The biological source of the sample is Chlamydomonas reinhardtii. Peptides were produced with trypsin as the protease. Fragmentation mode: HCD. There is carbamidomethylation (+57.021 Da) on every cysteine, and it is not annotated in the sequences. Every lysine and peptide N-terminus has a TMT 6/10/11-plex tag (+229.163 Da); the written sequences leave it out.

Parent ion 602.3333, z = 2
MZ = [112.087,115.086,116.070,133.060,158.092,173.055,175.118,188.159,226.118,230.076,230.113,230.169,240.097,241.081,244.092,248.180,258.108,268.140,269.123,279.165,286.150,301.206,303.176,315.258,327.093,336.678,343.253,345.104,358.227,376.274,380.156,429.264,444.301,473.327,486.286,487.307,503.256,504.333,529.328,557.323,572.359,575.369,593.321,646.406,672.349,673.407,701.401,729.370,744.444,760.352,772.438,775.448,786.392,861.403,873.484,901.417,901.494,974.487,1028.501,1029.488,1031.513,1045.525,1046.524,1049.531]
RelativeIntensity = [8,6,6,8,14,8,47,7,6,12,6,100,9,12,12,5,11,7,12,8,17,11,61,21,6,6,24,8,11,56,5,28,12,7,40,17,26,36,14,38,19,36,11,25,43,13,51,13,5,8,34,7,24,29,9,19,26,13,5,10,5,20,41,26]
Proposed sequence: LTQEAEQR (0.99)
Chemical formula: C47[13C]4H87N14[15N]O18 | Theoretical neutral mass: 1202.6458 Da | Mass error: +5.2 ppm | Cleavages seen: 7 of 7 | Protein: Uncharacterized protein (CHLRE_03g156700v5, A0A2K3DW27) | Species: Chlamydomonas reinhardtii | Neutral mass: 1202.652 Da | Stretches of unproven order: none
Assigned peaks:
tag ion: 230.17
y(2): 303.18
b(4): 701.40
y(1): 175.12
b(5): 772.44
y(7): 861.40
y(4): 503.26
b(1): 343.25
a(1): 315.26
b(3): 572.36
y(2)-NH3: 286.15
y(1)-NH3: 158.09
a(4): 673.41
b(2): 444.30
prec-H2O^2: 593.32
R-NH3 immonium: 112.09
y(6): 760.35
a(5): 744.44
Probable co-eluting peptide: AGAGADGGDQEAAQK [z=3] - b(2) 358.23, y(1) 376.27, b(3) 429.26, b(4) 486.29, y(2) 504.33, b(5) 557.32, y(3) 575.37, y(4) 646.41, b(6) 672.35, b(7) 729.37, y(5) 775.45, b(8) 786.39, b(9) 901.42